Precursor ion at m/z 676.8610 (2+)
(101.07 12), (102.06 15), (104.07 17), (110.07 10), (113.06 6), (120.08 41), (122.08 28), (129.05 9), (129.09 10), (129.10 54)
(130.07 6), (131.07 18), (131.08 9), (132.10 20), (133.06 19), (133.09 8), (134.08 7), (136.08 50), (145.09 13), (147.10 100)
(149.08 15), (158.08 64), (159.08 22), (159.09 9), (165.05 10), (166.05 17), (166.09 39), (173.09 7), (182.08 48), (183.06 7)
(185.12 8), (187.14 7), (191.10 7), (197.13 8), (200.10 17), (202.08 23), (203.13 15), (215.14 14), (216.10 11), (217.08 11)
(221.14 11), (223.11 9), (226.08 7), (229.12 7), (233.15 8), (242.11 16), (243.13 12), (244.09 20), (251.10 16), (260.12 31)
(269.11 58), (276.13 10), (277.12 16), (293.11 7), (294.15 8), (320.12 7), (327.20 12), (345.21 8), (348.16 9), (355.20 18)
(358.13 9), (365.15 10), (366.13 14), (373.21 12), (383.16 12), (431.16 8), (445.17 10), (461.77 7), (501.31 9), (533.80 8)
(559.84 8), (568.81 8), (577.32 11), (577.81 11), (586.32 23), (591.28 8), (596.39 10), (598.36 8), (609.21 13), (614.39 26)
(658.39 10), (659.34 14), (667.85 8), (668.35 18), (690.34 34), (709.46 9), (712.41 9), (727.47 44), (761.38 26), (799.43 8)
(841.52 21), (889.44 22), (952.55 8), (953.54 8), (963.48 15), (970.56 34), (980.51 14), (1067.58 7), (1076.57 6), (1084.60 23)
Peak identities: y1 +Y = 182.08, y2 +S = 269.11, y3 +N = 383.16, y8 = 980.51, b2 +TG = 159.08, b3 +T = 260.12, b4 +I = 373.21, b5 +K = 501.31, b6 +L = 614.39, b7 +L = 727.47, b8 +N = 841.52, b9 +E = 970.56, b10 +N = 1084.60, b11++ +S = 586.32, y2-H2O = 251.10, y3-H2O = 365.15, y3-NH3 = 366.13, y5-NH3 = 609.21, y8-NH3 = 963.48, b3-H2O = 242.11, b4-H2O = 355.20, b7-H2O = 709.46, b9-H2O = 952.55, b10-NH3 = 1067.58, b10-H2O++ = 533.80, a2 = 131.08, a4 = 345.21, parent-H2O++ = 667.85, parent-NH3++ = 668.35, internal NEN = 358.13, internal NENS = 445.17, Imm-E = 102.06, Imm-Y = 136.08
Candidates:
1. TGTIKLLNENSY, 0.90
PTMs: none
Precursor mass error: +6.7 ppm
Share of listed intensity explained: 38%
Bonds covered: 10 of 11
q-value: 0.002
Residues whose order the peaks leave open: T1-G2

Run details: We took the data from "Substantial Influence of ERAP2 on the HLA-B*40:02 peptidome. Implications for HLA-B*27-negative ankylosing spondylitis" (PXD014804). The sample under study is from Homo sapiens. The study asks how the aminopeptidase ERAP2 shapes the peptide repertoire presented by HLA-B*40:02, an MHC class I allele linked to ankylosing spondylitis. HLA-B*40:02-bound peptides from wild-type and CRISPR ERAP2-knockout C1R-B*40:02 transfectant cells were compared by label-free quantitative LC-MS/MS, with three independent preparations per cell line. The experiment did not involve protease digestion of the sample. The instrument in this experiment was Q Exactive; ions were fragmented by HCD.